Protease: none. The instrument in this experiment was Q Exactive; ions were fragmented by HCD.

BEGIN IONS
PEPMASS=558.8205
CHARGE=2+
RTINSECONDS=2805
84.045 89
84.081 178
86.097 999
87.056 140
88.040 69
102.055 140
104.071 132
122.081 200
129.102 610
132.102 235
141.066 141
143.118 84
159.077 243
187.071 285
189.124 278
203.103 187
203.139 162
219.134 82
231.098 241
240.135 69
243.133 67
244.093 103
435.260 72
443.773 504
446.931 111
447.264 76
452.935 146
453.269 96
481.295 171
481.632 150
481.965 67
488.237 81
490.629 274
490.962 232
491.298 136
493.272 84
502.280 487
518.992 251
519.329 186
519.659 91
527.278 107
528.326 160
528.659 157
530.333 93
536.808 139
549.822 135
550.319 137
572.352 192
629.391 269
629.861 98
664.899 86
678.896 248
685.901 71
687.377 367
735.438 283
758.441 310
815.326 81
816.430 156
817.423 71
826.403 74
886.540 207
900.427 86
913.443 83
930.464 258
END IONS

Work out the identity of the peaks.
y1 +L: 132.102
y4 +ERI: 530.333
y5 +V: 629.391
y6 +E: 758.441
y7 +K: 886.540
y7(2+): 443.773
b2 +TE: 231.098
b4 +KE: 488.237
b8(2+): 493.272
y7-17(2+): 435.260
a2: 203.103
Imm-E-18: 84.045
Imm-K-17: 84.081
Imm-L/I: 86.097
Imm-E: 102.055

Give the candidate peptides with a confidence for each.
{"TEKEVERIL": 0.90}
Likely also present: GENEDNRIGL (2+), giving b2 187.071, y2 189.124, y5 572.352, y6 687.377, b7 815.326, y8 930.464